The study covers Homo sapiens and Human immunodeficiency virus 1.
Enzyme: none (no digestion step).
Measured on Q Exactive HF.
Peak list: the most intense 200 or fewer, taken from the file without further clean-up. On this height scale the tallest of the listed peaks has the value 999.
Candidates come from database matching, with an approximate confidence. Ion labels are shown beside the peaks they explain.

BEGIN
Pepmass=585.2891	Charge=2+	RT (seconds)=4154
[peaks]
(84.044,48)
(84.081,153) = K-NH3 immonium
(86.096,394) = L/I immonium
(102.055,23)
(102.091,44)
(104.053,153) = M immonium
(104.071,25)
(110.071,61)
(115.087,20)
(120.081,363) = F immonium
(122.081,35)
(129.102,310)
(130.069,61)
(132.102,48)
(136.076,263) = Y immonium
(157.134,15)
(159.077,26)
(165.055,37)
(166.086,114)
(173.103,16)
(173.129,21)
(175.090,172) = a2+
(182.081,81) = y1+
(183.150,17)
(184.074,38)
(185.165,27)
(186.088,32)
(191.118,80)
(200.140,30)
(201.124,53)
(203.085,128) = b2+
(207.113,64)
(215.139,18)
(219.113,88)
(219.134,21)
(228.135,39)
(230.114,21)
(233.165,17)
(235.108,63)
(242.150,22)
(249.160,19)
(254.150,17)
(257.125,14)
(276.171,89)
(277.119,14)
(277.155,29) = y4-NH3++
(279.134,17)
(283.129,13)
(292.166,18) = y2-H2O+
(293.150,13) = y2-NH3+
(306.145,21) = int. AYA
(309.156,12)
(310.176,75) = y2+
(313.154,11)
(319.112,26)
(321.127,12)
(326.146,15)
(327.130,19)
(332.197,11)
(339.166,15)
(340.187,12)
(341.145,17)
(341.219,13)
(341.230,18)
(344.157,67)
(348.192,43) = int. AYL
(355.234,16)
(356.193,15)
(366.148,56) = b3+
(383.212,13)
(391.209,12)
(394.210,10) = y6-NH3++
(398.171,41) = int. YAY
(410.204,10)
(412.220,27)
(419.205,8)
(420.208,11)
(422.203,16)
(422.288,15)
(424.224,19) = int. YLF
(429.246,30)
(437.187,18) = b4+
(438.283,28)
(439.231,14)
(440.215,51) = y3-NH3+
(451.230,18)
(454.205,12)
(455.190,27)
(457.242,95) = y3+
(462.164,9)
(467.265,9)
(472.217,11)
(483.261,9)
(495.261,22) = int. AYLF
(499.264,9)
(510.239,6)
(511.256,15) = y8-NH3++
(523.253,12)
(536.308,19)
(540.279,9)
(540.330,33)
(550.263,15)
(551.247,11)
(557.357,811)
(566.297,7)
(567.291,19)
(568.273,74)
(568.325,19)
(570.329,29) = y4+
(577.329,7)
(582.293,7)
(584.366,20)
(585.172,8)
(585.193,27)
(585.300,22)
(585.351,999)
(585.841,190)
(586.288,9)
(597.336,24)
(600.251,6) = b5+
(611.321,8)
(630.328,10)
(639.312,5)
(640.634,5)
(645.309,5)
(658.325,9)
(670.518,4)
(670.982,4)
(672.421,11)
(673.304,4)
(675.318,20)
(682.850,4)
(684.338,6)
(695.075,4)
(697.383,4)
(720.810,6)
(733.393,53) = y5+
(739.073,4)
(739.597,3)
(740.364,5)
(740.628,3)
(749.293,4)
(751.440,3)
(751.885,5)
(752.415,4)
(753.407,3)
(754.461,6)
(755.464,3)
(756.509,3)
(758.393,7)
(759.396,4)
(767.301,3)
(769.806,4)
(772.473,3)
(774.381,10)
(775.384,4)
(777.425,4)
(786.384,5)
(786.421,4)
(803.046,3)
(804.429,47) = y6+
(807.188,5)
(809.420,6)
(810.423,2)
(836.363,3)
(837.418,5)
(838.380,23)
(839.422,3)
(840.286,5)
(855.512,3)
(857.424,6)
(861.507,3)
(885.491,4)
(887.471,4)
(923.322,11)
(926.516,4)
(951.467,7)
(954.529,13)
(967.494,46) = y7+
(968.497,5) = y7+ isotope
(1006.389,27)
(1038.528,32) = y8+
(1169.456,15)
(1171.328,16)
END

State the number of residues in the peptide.
Peptide length = 9 residues.

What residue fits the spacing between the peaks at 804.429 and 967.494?
A gap of 163.065 fits tyrosine (Y), residue mass 163.063.

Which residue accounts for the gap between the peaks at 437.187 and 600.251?
The residue mass of tyrosine (Y) is 163.063, which matches the gap of 163.064.

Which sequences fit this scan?
MAYAYLFKY - 99%

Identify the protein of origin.
Ras-related protein Rab-2A (RAB2A, P61019, Homo sapiens), residues 1 to 9.